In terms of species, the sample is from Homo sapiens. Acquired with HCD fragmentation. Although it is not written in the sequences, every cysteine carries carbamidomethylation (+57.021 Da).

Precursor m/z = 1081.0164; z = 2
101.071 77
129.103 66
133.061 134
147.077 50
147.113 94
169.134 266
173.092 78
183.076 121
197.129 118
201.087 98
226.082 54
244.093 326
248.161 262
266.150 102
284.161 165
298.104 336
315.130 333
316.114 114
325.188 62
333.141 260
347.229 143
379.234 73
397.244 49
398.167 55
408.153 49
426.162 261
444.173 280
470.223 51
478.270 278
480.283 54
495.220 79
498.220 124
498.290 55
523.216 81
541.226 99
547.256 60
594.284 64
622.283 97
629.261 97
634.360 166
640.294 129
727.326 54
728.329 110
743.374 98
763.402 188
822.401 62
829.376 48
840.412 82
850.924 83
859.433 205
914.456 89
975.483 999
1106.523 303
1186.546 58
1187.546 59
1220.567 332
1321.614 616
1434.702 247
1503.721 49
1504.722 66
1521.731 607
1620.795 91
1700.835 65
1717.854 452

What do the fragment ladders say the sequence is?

Since the precursor at m/z 1081.0164 has charge 2+, its neutral mass is 2160.018 Da.

Reading the y ions from the C-terminus, with water plus a proton (19.018) as the start:
y1 147.113: +128.095 = K
y2 248.161: +101.048 = T
y3 347.229: +99.068 = V
y4 478.270: +131.041 = M
y? 634.360: +156.090 = maybe R, or G + V; order not shown
y? 763.402: +129.042 = E
y? 975.483: +212.081 = maybe D + P; order not shown
y? 1106.523: +131.040 = M
y? 1220.567: +114.044 = N
y? 1321.614: +101.047 = T
y? 1434.702: +113.088 = L/I
y? 1521.731: +87.029 = S
y? 1620.795: +99.064 = V
y? 1717.854: +97.059 = P
From the final y ion to the full peptide (MH+): 443.17 = an unread stretch

The b-ion series, read from the N-terminus, with a start of 1.007 (one proton):
b2 201.087: +200.080 = maybe A + E; order not shown
b3 316.114: +115.027 = D
b4 444.173: +128.059 = Q
b5 541.226: +97.053 = P
b6 640.294: +99.068 = V
b7 727.326: +87.032 = S
b8 840.412: +113.086 = L/I
b? 1186.546: +346.134 = an unread stretch

Together the steps give [gap 200.080]DQPVSLTNM[gap 212.081]E[gap 156.090]MVTK, with each open stretch written as its mass. Each L may be isoleucine.

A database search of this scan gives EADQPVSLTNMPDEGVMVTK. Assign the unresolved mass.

200.080 = EA (calculated 200.080)
212.081 = PD (calculated 212.080)
156.090 = GV (calculated 156.090)
Peptide mass: 2160.008 Da (calculated).

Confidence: 99%
Annotation: 975.483: y9 | 1321.614: y12 | 1521.731: y14 | 1717.854: y16 | 298.104: b3-H2O | 315.130: int ADQ | 1220.567: y11 | 244.093: int DQ | 1106.523: y10 | 444.173: b4 | 478.270: y4 | 169.134: int PV-CO | 248.161: y2 | 426.162: b4-H2O | 1434.702: y13 | 859.433: y16^2 | 763.402: y7 | 634.360: y6 | 284.161: int PVS | 347.229: y3 | 640.294: b6 | 498.220: int PDEGV | 183.076: b2-H2O | 197.129: int PV | 316.114: b3 | 266.150: int PVS-H2O | 541.226: b5 | 201.087: b2 | 629.261: int PDEGVM | 622.283: b6-H2O | 147.113: y1 | 1620.795: y15 | 914.456: y17-H2O^2 | 850.924: y16-NH3^2 | 840.412: b8 | 523.216: b5-H2O | 173.092: a2 | 101.071: imm Q | 129.103: y1-H2O | 1504.722: y14-H2O 13C | 1700.835: y16-NH3 | 822.401: b8-H2O | 325.188: int QPV | 1187.546: b11 13C | 1186.546: b11 | 498.290: int PVSLT | 727.326: b7 | 1503.721: y14-H2O | 397.244: int PVSL